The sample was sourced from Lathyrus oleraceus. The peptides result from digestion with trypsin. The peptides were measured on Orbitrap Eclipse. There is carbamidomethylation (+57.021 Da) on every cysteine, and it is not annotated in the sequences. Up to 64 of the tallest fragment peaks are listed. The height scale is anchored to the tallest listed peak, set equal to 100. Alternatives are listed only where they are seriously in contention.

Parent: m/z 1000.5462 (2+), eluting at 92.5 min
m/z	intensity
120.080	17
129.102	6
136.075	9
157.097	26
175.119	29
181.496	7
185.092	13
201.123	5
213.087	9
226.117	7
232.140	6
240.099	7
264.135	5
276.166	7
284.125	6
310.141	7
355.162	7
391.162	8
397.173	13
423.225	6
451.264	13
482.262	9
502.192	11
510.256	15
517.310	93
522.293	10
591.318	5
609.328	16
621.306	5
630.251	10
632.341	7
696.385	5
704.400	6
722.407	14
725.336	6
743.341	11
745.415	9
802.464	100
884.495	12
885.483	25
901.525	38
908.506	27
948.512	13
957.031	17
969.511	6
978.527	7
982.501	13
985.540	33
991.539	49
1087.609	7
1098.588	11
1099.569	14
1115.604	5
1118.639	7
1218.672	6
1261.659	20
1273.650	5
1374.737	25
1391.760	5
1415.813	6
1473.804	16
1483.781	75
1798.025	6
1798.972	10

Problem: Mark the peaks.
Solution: y1 +R at 175.119; y2 +T at 276.166; y4 +LQ at 517.310; y5 +D at 632.341; y6 +L at 745.415; y7 +R at 901.525; y9 +VD at 1115.604; y11 +LY at 1391.760; y11 2+ at 696.385; y13 2+ +IV at 802.464; y15 2+ +PD at 908.506; y16 2+ +P at 957.031; b2 +SP at 185.092; b4 +PD at 397.173; b5 +I at 510.256; b6 +V at 609.328; b7 +L at 722.407; b8 +Y at 885.483; b10 +VD at 1099.569; b13 +RLD at 1483.781; y7-NH3 at 884.495; y9-NH3 at 1098.588; y10-NH3 at 1261.659; y11-NH3 at 1374.737; y12-NH3 at 1473.804; y15-NH3 at 1798.972; y16-NH3 2+ at 948.512; b3-H2O at 264.135; b6-H2O at 591.318; b7-H2O at 704.400; a2 at 157.097; a5 at 482.262; precursor-H2O 2+ at 991.539; int. PD at 213.087; int. PPD at 310.141; int. PPDI at 423.225; int. PPDIV at 522.293; immonium Y at 136.075

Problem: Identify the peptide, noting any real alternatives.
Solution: SPPDIVLYVDRLDLQTR
Reliability: high
Other contenders: none in contention

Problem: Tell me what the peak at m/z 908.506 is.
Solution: The peak at m/z 908.506 is the ion y15 2+, which here means the last 15 residues (PDIVLYVDRLDLQTR), charge 2+.